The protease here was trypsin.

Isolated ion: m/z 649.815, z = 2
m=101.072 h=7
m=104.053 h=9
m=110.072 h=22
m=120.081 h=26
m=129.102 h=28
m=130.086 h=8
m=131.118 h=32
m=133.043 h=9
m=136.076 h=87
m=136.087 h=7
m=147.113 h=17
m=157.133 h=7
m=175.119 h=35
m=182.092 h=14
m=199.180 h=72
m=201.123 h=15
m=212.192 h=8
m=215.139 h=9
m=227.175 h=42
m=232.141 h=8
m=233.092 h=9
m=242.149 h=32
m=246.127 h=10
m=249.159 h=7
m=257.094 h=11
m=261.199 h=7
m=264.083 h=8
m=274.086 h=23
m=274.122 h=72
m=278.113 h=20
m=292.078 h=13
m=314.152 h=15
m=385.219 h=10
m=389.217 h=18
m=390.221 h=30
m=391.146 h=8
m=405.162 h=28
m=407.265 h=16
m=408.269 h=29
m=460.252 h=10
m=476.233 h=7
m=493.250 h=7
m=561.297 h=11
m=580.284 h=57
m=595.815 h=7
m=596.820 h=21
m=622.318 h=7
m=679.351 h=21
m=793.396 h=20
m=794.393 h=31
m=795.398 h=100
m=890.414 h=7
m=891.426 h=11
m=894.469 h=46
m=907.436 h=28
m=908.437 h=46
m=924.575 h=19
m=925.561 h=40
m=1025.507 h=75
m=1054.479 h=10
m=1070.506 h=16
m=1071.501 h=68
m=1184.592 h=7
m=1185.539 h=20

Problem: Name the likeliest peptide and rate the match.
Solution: {"IC(+57.02)MVFSTSPTR": "99%"}

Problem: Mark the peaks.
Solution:
y7 795.40
y9 1025.51
b2 274.12
y8 894.47
y1 175.12
b3 405.16
imm. F 120.08
y10 1185.54
y5 561.30
a2 246.13
y4 460.25
imm. M 104.05
imm. C(cam) 133.04
int C(+57.02)MV 391.15
Likely also present: LLYNNVSNFGR, charge 2, m/z 648.84; its peaks: b2 227.18, y2 232.14, y4 493.25, y5 580.28, y6 679.35, y7 793.40, y8 907.44, y9 1070.51